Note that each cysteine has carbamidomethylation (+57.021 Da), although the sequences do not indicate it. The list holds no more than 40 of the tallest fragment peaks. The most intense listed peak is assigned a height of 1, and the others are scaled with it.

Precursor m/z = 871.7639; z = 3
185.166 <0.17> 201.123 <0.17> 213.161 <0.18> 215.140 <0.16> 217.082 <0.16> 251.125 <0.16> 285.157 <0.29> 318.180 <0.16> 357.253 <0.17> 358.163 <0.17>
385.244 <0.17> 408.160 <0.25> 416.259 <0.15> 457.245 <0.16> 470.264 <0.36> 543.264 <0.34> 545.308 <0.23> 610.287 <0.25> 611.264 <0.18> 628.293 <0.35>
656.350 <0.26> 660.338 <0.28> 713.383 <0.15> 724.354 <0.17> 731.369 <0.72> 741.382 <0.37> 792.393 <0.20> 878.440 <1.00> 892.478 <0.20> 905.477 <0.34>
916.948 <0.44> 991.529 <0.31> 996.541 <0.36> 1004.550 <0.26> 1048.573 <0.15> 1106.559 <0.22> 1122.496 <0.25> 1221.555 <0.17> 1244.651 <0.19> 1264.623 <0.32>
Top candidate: TDLPDHLIVNCAGTDIFADEQIR
Confidence: 0.99
Alternative assignments: none
Mods: only the fixed ones | Molecular formula: C112H177N31O39S | Calculated mass: 2612.2541 Da | Precursor mass error: +6.0 ppm | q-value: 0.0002 | Protein match: Protein SSUH2 homolog (NEMVEDRAFT_v1g100491, A7S166) | Position in protein: 201-223 | Protein's organism: Nematostella vectensis | Order not shown by the fragments: T1-D2, L3-L7, N10-A12, G13-T14, Q21-R23
Peak identities: y_3 at 416.259, y_4 at 545.308, y_5 at 660.338, y_6 at 731.369, y_7 at 878.440, y_8 at 991.529, y_9 at 1106.559, y_11 at 1264.623, b_2 at 217.082, b_7 at 792.393, b_8 at 905.477, b_9 at 1004.550

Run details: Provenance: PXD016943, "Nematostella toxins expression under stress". The origin of the sample is Nematostella vectensis. The sample: material: whole polyps (3 females pooled); strain: North Carolina population; treatment: control (20 °C, normal conditions). Digested with trypsin. Instrument = Q Exactive; fragmentation = HCD.